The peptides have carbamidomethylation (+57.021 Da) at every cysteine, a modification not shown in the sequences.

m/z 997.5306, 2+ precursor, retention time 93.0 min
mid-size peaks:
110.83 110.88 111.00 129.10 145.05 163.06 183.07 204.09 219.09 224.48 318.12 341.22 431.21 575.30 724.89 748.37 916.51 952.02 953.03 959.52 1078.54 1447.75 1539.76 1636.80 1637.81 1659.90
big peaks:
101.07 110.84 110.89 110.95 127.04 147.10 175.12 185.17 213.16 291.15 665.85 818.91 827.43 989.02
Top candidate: VLQPPEREEAVQAVICR
Assignment confidence: 99%
Modifications: only the fixed ones; Formula: C85H144N26O27S; Precursor error: +2.6 ppm; Intensity explained: 49%; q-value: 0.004; Species: Chlamydomonas reinhardtii; Precursor neutral mass: 1993.047 Da
Peak assignments:
101.07 → immonium Q
175.12 → y1
185.17 → a2
213.16 → b2
318.12 → y2-NH3
341.22 → b3
431.21 → y3-NH3
575.30 → b10++
665.85 → y11++
818.91 → y14-NH3++
827.43 → y14++
916.51 → y8
989.02 → precursor-NH3++
1078.54 → b9
1447.75 → b13
1539.76 → y13-NH3
1636.80 → y14-NH3
1637.81 → y14-NH3 isotope
1659.90 → b15

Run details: The biological material was derived from Chlamydomonas reinhardtii. Recorded for this sample: strain: 21gr (CC-1690, mt+); genotype: wild type; material: cilia. Proteins were proteolysed with trypsin. Measured on Q Exactive HF (HCD).